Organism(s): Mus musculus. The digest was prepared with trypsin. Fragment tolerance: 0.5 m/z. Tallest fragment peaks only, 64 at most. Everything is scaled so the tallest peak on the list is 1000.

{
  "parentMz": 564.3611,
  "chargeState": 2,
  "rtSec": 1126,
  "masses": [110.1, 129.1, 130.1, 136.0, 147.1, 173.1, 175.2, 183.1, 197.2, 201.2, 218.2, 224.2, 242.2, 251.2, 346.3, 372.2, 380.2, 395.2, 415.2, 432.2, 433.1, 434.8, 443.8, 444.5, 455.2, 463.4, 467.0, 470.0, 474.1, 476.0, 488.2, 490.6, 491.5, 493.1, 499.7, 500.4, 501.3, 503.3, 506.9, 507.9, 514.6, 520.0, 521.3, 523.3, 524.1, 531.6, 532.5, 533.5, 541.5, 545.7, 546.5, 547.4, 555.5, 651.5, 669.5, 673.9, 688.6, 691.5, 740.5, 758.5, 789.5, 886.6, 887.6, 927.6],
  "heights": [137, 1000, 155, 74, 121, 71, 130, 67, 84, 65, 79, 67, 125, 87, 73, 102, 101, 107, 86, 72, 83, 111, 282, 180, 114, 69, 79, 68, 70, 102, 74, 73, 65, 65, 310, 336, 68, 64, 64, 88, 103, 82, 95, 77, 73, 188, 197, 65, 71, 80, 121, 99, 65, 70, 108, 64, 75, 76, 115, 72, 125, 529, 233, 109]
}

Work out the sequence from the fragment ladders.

Precursor m/z 564.3611 at 2+ works out to 1126.708 Da neutral mass.

y ladder, starting at 19.018 for water plus a proton, read from the C-terminus:
y1 147.1: +128.1 = K/Q
y2 218.2: +71.1 = A
y4 432.2: +214.0 = perhaps D + V, or L/I + T (order unknown)
y6 688.6: +256.4 = possibly K/Q + K/Q
y7 789.5: +100.9 = T
y8 886.6: +97.1 = P
Delta mass, final y ion to intact peptide (MH+): 241.1 = perhaps K/Q + L/I (order unknown)

From these steps alone: (241.1 Da)PT(256.4 Da)(214.0 Da)A(K/Q).

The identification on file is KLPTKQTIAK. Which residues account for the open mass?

Gap 241.1 -> KL (241.179)
Gap 256.4 -> KQ (256.154)
Gap 214.0 -> TI (214.132)
The whole peptide comes to 1126.707 Da, against 1126.708 measured.

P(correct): 0.99
Peak assignments: 129.1 -> y1-H2O+ | 147.1 -> y1+ | 201.2 -> y2-NH3+ | 218.2 -> y2+ | 224.2 -> b2-H2O+ | 242.2 -> b2+ | 415.2 -> y4-NH3+ | 432.2 -> y4+ | 443.8 -> y8++ | 500.4 -> y9++ | 555.5 -> p-H2O++ | 688.6 -> y6+ | 789.5 -> y7+ | 886.6 -> y8+ | 887.6 -> y8+ M+1